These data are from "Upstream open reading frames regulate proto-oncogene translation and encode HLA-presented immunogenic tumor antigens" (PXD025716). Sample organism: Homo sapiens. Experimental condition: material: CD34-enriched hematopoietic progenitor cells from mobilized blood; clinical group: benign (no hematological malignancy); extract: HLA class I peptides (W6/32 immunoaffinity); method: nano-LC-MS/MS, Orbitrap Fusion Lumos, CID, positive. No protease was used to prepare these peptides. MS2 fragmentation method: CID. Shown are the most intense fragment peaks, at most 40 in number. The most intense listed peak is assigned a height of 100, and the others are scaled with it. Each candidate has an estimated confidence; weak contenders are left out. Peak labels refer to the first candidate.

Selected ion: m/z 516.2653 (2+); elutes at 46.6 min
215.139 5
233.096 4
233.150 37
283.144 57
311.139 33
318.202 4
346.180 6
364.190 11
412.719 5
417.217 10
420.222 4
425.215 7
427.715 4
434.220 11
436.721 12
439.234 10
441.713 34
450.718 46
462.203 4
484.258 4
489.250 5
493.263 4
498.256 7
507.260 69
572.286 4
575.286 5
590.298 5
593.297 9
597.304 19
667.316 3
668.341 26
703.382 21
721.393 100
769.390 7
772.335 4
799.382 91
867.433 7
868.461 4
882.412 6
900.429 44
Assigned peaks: 721.393 (y7); 799.382 (b7); 507.260 (precursor-H2O++); 283.144 (a2); 450.718 (b8++); 900.429 (b8); 233.150 (y2); 441.713 (b8-H2O++); 311.139 (b2); 668.341 (b6); 703.382 (y7-H2O); 597.304 (b5); 364.190 (y3); 439.234 (b3); 417.217 (y4-H2O); 593.297 (y6); 346.180 (y3-H2O); 882.412 (b8-H2O); 215.139 (y2-H2O); 575.286 (y6-H2O); 868.461 (y8); 233.096 (int MT)
Likeliest peptide: YFKSAAMTL, probability 0.99
Formula: C48H74N10O13S; Mass error: +0.3 ppm; Bonds covered: 7 of 8; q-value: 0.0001